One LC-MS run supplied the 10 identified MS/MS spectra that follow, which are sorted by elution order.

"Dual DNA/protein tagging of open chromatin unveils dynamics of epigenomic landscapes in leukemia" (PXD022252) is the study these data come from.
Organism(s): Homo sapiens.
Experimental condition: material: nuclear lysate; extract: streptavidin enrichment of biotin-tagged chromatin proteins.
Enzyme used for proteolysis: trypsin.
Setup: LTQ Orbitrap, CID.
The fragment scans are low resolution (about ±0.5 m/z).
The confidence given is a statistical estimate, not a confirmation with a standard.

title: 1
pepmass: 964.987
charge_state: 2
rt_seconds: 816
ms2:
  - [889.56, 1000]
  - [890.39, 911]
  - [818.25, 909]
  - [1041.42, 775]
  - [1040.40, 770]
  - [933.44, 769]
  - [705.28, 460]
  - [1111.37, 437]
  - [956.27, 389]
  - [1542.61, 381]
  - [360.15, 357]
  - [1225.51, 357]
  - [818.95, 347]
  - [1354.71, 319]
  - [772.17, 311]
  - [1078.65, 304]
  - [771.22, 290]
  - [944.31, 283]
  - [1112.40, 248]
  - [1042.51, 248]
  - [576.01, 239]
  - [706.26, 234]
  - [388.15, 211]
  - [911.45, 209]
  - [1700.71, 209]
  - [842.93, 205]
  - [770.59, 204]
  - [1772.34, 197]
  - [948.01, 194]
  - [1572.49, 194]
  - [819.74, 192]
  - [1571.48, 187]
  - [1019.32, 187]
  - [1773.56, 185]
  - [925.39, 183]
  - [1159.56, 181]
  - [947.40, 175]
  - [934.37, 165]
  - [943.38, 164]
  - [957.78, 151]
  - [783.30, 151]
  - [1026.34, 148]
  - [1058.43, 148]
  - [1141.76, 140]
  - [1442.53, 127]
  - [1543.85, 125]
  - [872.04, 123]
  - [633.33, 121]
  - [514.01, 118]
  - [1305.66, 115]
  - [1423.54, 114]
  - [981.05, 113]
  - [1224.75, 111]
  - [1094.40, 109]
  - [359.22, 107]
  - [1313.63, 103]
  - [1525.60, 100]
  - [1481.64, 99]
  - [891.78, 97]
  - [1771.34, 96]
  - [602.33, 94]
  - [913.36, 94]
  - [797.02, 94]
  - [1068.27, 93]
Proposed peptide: (tmt)-GTSTELAPATGPEEPSR, confident, 99%
Modified residues: a TMT 6/10/11-plex tag on the N-terminus
Explained intensity: 36%
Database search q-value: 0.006
Residues the ladder does not order: G1-T2, S3-E5, A9-T10, G11-E14, P15-R17
Interpreted peaks: {"889.56": "b(7)", "818.25": "b(6)", "1040.40": "y(10)", "705.28": "b(5)", "1111.37": "y(11)", "956.27": "p-H2O++", "360.15": "a(2)", "771.22": "y(7)", "1112.40": "y(11) isotope", "706.26": "b(5) isotope", "388.15": "b(2)", "925.39": "y(9)-H2O", "943.38": "y(9)", "1423.54": "b(13)-H2O", "1094.40": "y(11)-NH3", "359.22": "y(3)"}

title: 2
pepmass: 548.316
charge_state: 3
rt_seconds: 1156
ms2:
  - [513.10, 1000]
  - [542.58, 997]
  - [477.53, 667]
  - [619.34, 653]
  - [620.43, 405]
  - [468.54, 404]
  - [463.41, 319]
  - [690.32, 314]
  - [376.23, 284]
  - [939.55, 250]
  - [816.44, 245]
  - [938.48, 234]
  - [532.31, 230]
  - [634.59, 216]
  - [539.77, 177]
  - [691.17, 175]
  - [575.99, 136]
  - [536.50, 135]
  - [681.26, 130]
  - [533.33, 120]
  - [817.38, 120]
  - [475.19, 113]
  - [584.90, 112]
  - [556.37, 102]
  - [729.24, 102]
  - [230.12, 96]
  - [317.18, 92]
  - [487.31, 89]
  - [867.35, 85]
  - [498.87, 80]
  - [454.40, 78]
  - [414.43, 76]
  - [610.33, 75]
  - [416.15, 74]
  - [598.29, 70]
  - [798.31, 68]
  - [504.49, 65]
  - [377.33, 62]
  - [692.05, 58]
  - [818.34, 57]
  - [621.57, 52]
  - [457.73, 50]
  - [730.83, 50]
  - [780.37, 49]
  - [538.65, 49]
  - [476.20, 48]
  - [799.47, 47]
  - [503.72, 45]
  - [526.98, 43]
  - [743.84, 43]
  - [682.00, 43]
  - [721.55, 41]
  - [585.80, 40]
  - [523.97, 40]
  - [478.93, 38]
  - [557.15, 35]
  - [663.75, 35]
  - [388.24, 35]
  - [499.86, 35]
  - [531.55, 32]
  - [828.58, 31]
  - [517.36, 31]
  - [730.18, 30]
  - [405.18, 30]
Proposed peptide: (tmt)-SPLAMSHASGVK(tmt), confident, 99%
Modified residues: a TMT 6/10/11-plex tag on the N-terminus and a TMT 6/10/11-plex tag on K12
Explained intensity: 60%
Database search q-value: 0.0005
Residues the ladder does not order: P2-A4
Interpreted peaks: {"513.10": "b(8)++", "542.58": "p-H2O+++", "477.53": "b(7)++", "619.34": "y(4)", "690.32": "y(5)", "376.23": "y(1)", "816.44": "b(6)", "532.31": "y(3)", "634.59": "b(11)++", "691.17": "y(5) isotope", "575.99": "b(10)-H2O++", "817.38": "b(6) isotope", "475.19": "y(2)", "584.90": "b(10)++", "556.37": "b(9)++", "729.24": "b(5)", "317.18": "b(1)", "598.29": "b(4)", "377.33": "y(1) isotope", "457.73": "y(7)++", "476.20": "y(2) isotope", "663.75": "y(11)++", "730.18": "b(5) isotope"}

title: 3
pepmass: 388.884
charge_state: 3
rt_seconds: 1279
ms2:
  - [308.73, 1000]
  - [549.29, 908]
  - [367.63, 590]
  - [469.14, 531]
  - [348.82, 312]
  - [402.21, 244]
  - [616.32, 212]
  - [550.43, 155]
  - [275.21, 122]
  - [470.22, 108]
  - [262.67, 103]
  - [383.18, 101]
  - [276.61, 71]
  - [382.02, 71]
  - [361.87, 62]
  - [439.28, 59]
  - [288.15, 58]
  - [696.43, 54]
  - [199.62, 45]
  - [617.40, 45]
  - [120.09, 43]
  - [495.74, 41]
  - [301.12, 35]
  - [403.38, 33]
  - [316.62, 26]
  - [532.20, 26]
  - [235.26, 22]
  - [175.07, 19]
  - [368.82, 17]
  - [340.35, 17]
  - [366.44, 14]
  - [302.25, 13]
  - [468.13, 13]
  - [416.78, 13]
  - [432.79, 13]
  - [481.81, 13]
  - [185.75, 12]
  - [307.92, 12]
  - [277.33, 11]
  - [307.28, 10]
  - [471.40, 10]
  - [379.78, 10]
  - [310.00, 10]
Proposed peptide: (tmt)-APAM(ox)FNIR, confident, 99%
Modified residues: a TMT 6/10/11-plex tag on the N-terminus and oxidation on M4
Explained intensity: 77%
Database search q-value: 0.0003
Residues the ladder does not order: P2-A3
Interpreted peaks: {"308.73": "b(4)++", "549.29": "y(4)", "469.14": "b(3)", "348.82": "y(5)++", "402.21": "y(3)", "616.32": "b(4)", "550.43": "y(4) isotope", "275.21": "y(4)++", "470.22": "b(3) isotope", "383.18": "p-H2O+++", "439.28": "b(6)++", "288.15": "y(2)", "696.43": "y(5)", "617.40": "b(4) isotope", "120.09": "Imm-F", "495.74": "b(7)++", "301.12": "b(1)", "403.38": "y(3) isotope"}

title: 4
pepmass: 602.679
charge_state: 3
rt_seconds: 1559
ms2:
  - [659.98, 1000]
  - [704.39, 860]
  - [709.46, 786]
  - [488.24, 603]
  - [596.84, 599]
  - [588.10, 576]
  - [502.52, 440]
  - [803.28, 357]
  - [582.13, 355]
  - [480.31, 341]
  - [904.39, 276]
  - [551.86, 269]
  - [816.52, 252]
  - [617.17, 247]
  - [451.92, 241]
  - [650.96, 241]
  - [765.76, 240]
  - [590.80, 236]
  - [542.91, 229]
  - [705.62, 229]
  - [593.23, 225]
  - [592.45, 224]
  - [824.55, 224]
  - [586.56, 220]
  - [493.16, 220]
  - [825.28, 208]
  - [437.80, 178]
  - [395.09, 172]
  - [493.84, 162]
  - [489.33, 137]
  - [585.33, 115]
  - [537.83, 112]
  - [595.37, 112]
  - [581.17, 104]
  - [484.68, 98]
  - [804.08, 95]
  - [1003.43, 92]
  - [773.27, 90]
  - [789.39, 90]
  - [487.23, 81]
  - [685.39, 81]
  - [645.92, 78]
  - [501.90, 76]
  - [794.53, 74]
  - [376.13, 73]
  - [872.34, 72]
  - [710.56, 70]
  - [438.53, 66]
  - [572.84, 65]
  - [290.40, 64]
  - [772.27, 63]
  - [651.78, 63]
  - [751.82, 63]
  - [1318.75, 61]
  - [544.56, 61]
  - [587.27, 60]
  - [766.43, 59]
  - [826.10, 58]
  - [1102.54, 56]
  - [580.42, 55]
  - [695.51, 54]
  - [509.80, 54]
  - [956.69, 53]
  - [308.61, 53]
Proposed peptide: (tmt)-RTQSSLTVSEVLTR, confident, 99%
Modified residues: a TMT 6/10/11-plex tag on the N-terminus
Explained intensity: 57%
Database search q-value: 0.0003
Residues the ladder does not order: R1-T2, Q3-S5
Interpreted peaks: {"659.98": "b(10)++", "704.39": "y(6)", "709.46": "b(11)++", "488.24": "y(4)", "502.52": "b(7)++", "803.28": "y(7)", "904.39": "y(8)", "551.86": "b(8)++", "816.52": "b(13)++", "617.17": "y(5)", "451.92": "b(6)++", "650.96": "b(10)-H2O++", "765.76": "b(12)++", "542.91": "b(8)-H2O++", "493.16": "b(7)-H2O++", "395.09": "b(5)++", "489.33": "y(4) isotope", "595.37": "b(9)++", "804.08": "y(7) isotope", "1003.43": "b(7)", "789.39": "b(5)", "487.23": "b(2)", "685.39": "b(4)-NH3", "772.27": "b(5)-NH3", "1318.75": "b(10)", "1102.54": "b(8)"}

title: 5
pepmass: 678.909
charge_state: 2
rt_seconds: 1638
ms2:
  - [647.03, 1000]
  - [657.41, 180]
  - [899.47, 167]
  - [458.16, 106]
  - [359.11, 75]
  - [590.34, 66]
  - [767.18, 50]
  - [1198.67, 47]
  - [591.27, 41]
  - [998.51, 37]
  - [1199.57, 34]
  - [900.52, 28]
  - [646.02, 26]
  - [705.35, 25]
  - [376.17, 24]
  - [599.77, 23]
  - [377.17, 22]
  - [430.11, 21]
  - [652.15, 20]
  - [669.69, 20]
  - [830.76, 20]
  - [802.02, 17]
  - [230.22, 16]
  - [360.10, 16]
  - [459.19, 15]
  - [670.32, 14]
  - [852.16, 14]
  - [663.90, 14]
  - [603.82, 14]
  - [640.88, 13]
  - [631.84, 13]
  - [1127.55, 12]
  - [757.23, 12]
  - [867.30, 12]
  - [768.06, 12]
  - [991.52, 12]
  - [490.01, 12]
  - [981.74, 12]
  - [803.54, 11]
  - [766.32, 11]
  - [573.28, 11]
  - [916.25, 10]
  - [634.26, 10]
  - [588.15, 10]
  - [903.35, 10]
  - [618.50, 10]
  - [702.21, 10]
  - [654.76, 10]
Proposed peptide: (tmt)-EVPPDLTK(tmt), confident, 99%
Modified residues: a TMT 6/10/11-plex tag on the N-terminus and a TMT 6/10/11-plex tag on K8
Explained intensity: 24%
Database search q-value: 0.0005
Residues the ladder does not order: L6-T7
Interpreted peaks: {"899.47": "y(6)", "458.16": "b(2)", "590.34": "y(3)", "767.18": "b(5)", "998.51": "y(7)", "900.52": "y(6) isotope", "705.35": "y(4)", "376.17": "y(1)", "430.11": "a(2)", "652.15": "b(4)", "669.69": "p-H2O++", "768.06": "b(5) isotope"}

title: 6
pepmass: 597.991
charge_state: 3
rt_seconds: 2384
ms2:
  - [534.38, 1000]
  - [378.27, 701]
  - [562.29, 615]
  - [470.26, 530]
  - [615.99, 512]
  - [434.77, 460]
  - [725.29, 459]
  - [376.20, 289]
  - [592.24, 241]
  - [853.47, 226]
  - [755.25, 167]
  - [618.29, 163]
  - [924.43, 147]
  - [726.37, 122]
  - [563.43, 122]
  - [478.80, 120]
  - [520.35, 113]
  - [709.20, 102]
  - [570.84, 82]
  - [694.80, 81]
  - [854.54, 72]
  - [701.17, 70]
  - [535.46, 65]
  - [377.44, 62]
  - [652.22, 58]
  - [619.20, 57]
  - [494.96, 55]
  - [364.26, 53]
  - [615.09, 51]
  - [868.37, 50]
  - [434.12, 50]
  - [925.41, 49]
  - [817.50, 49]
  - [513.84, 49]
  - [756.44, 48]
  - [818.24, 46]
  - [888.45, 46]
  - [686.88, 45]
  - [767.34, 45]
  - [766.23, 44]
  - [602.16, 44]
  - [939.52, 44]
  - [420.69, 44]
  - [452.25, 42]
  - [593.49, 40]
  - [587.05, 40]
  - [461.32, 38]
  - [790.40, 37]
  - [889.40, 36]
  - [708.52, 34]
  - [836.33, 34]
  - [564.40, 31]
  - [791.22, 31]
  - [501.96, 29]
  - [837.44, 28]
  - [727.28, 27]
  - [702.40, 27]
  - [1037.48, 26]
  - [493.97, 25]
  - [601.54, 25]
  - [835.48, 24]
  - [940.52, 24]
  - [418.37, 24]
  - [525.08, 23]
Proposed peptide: (tmt)-AMGEHLAQYWK(tmt), confident, 99%
Modified residues: a TMT 6/10/11-plex tag on the N-terminus and a TMT 6/10/11-plex tag on K11
Explained intensity: 77%
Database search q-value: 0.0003
Residues the ladder does not order: A1-E4
Interpreted peaks: {"534.38": "b(8)++", "378.27": "b(5)++", "562.29": "y(2)", "470.26": "b(7)++", "615.99": "b(9)++", "434.77": "b(6)++", "725.29": "y(3)", "376.20": "y(1)", "592.24": "p-H2O+++", "853.47": "y(4)", "755.25": "b(5)", "618.29": "b(4)", "924.43": "y(5)", "726.37": "y(3) isotope", "563.43": "y(2) isotope", "709.20": "b(10)++", "854.54": "y(4) isotope", "619.20": "b(4) isotope", "868.37": "b(6)", "925.41": "y(5) isotope", "756.44": "b(5) isotope", "939.52": "b(7)", "1037.48": "y(6)", "940.52": "b(7) isotope"}

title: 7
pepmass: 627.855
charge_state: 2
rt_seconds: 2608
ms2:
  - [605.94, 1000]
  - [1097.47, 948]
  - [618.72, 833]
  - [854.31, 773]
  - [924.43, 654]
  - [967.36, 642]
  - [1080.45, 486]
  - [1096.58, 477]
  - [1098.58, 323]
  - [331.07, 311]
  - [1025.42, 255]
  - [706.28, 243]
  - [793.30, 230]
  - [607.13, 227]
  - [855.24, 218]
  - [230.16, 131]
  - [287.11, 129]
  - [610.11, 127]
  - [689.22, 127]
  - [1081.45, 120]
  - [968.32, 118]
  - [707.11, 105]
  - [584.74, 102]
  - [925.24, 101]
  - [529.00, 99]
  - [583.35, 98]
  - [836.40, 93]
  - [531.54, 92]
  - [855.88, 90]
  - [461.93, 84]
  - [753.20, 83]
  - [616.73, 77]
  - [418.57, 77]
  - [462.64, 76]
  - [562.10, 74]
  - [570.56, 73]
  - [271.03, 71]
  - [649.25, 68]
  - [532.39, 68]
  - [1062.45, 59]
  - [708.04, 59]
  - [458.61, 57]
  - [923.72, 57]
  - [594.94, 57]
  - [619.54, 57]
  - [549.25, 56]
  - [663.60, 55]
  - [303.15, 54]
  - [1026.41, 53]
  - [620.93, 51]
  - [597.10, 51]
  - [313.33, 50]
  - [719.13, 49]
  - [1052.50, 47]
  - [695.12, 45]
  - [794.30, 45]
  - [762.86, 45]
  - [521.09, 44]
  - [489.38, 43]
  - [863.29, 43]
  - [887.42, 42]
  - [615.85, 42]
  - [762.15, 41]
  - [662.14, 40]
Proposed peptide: (tmt)-TMSGTFLLR, confident, 99%
Modified residues: a TMT 6/10/11-plex tag on the N-terminus
Explained intensity: 49%
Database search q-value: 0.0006
Residues the ladder does not order: T5-F6
Interpreted peaks: {"618.72": "p-H2O++", "854.31": "b(6)", "924.43": "y(8)", "967.36": "b(7)", "1080.45": "b(8)", "331.07": "b(1)", "706.28": "y(6)", "793.30": "y(7)", "855.24": "b(6) isotope", "689.22": "b(5)-H2O or y(6)-NH3", "1081.45": "b(8) isotope", "968.32": "b(7) isotope", "707.11": "y(6) isotope", "925.24": "y(8) isotope", "462.64": "y(8)++", "271.03": "y(2)-NH3", "649.25": "y(5)", "1062.45": "b(8)-H2O", "549.25": "b(3)", "303.15": "a(1)", "1052.50": "a(8)", "794.30": "y(7) isotope", "521.09": "a(3)"}

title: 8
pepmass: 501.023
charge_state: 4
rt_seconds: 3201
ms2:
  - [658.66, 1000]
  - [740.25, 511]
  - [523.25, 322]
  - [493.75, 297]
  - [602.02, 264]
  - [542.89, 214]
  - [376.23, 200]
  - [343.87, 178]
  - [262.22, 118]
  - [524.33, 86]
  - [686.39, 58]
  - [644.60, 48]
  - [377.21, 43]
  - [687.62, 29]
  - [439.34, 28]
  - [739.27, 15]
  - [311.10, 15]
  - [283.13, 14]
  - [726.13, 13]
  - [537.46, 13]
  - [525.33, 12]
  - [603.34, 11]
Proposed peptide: (tmt)-TYHEVVDEIYFK(tmt), fairly confident, 90%
Modified residues: a TMT 6/10/11-plex tag on the N-terminus and a TMT 6/10/11-plex tag on K12
Explained intensity: 80%
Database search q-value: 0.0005
Residues the ladder does not order: T1-E8
Interpreted peaks: {"658.66": "b(9)++", "740.25": "b(10)++", "523.25": "y(2)", "602.02": "b(8)++", "376.23": "y(1)", "343.87": "y(3)++", "262.22": "y(2)++", "524.33": "y(2) isotope", "686.39": "y(3)", "377.21": "y(1) isotope"}

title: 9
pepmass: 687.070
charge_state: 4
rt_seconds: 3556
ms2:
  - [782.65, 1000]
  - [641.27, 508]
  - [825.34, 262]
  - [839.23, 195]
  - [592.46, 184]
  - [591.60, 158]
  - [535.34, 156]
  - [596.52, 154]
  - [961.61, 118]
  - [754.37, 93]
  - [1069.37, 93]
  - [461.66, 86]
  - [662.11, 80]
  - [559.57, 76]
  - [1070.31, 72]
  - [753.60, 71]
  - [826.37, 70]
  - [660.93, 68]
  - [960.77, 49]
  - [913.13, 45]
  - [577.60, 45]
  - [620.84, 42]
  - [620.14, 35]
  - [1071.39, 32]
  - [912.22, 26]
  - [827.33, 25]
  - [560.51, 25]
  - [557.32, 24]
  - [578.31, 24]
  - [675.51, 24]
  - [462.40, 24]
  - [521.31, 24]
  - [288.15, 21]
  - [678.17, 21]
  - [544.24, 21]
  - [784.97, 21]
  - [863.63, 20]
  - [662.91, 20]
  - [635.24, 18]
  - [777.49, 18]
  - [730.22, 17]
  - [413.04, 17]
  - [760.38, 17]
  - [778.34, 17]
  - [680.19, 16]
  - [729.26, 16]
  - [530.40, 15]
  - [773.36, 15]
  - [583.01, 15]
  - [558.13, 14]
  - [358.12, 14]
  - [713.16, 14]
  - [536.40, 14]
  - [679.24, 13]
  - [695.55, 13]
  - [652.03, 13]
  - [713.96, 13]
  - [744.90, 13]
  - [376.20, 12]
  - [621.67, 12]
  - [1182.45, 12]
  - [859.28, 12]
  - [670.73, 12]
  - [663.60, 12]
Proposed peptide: (tmt)-DGMEYPFIGEGEPHVDGEPGDLR, fairly confident, 90%
Modified residues: a TMT 6/10/11-plex tag on the N-terminus
Explained intensity: 65%
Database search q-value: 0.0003
Residues the ladder does not order: D1-E4, G9-G11, P13-E18, P19-D21, L22-R23
Interpreted peaks: {"782.65": "y(15)++", "641.27": "y(18)+++", "825.34": "b(5)", "839.23": "y(16)++", "535.34": "b(7)++", "596.52": "y(11)++", "1069.37": "b(7)", "461.66": "b(6)++", "662.11": "b(4)", "559.57": "y(16)+++", "1070.31": "b(7) isotope", "660.93": "y(12)++", "960.77": "y(18)++", "912.22": "y(17)++", "557.32": "y(5)", "288.15": "y(2)"}

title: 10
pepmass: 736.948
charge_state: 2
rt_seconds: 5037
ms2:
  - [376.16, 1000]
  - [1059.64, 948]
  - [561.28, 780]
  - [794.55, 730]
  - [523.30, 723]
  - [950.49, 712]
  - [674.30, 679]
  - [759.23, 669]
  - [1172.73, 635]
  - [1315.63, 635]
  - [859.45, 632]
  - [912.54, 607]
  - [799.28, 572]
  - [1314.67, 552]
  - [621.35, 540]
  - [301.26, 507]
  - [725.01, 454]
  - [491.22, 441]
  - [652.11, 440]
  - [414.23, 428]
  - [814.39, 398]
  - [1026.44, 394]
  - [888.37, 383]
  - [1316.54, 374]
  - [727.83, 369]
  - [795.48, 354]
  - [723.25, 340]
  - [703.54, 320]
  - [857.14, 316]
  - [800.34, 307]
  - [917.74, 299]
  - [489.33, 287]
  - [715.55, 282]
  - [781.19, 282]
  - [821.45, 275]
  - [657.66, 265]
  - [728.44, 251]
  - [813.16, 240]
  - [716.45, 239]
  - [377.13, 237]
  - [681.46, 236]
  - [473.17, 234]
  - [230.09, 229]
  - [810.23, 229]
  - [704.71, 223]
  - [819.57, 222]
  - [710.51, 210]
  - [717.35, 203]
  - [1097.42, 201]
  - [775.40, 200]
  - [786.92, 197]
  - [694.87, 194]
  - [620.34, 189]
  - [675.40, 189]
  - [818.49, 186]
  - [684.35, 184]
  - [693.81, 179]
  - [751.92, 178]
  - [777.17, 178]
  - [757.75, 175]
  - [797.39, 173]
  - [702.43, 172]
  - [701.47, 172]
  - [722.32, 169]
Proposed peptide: (tmt)-AIFLFEFK(tmt), confident, 99%
Modified residues: a TMT 6/10/11-plex tag on the N-terminus and a TMT 6/10/11-plex tag on K8
Explained intensity: 41%
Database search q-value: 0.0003
Residues the ladder does not order: none
Interpreted peaks: {"376.16": "y(1)", "1059.64": "y(6)", "561.28": "b(3)", "523.30": "y(2)", "950.49": "b(6)", "674.30": "b(4)", "1172.73": "y(7)", "912.54": "y(5)", "799.28": "y(4)", "301.26": "b(1)", "652.11": "y(3)", "414.23": "b(2)", "727.83": "p-H2O++", "800.34": "y(4) isotope", "821.45": "b(5)", "377.13": "y(1) isotope", "1097.42": "b(7)", "675.40": "b(4) isotope"}